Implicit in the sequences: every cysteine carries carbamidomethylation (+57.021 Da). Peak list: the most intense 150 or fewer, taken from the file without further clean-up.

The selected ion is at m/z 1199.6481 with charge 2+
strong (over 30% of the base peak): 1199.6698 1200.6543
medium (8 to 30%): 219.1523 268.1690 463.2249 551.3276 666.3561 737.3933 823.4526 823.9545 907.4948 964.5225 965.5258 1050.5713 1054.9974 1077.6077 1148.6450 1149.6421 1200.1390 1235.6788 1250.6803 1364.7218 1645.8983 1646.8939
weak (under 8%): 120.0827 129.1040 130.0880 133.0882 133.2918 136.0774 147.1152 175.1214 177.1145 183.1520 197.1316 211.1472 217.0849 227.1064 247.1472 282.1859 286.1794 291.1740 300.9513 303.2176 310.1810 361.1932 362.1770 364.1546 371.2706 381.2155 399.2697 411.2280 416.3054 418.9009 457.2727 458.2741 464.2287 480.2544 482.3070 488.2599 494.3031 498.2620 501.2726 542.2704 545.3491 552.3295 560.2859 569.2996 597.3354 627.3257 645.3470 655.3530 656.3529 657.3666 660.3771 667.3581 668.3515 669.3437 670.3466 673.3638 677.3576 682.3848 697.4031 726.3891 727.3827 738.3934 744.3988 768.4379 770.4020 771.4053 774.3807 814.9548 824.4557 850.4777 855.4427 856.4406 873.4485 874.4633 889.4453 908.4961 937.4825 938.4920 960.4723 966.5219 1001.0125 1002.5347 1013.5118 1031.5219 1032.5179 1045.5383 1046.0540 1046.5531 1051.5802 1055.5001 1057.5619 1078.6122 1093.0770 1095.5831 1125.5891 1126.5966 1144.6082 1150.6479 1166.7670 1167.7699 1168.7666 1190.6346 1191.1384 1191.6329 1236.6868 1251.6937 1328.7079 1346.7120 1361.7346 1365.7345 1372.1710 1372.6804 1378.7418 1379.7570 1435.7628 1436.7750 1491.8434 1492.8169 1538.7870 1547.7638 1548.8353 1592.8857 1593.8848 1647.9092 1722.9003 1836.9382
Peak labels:
175.1214 y1
303.2176 y2
416.3054 y3
545.3491 y4
660.3771 y5
823.4526 y6
937.4825 y7
1050.5713 y8
1250.6803 y10
1378.7418 y11
1491.8434 y12
1592.8857 y13
1836.9382 y15
286.1794 b3
677.3576 b6
399.2697 y3-NH3
1361.7346 y11-NH3
197.1316 b2-H2O
268.1690 b3-H2O
889.4453 b8-H2O
1002.5347 b9-H2O
1190.6346 prec-H2O++
136.0774 immonium Y
824.4557 y6 M+1
938.4920 y7 M+1
1051.5802 y8 M+1
1191.1384 prec-H2O++ M+1
1191.6329 prec-H2O++ M+2
1251.6937 y10 M+1
1379.7570 y11 M+1
1593.8848 y13 M+1
Top hit: LTALYDETLQTVLNYDEIKR
Est. probability: 99%
Molecular formula: C107H172N26O36
Calculated mass: 2397.2428 Da
Precursor error: +16.2 ppm
Bonds covered: 15 of 19
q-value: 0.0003
From protein: Primosomal protein DnaI (CNY62_08840, A0A1D2JZY9)
Location: 18-37
Taxon: Brochothrix thermosphacta
Neutral mass: 2397.282 Da
Order not fixed by the main ion series: L1-A3, L4-Y5, T11-V12

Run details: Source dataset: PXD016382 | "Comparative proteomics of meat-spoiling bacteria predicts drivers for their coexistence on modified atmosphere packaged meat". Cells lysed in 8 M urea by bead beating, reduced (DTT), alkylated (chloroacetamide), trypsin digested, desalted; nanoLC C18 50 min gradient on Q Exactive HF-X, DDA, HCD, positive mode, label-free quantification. The sample: material: bacterial cells; medium: meat simulation medium; time: exponential growth phase. Peptides were produced with trypsin as the protease. For these measurements the instrument was Q Exactive HF-X and fragmentation was done by HCD.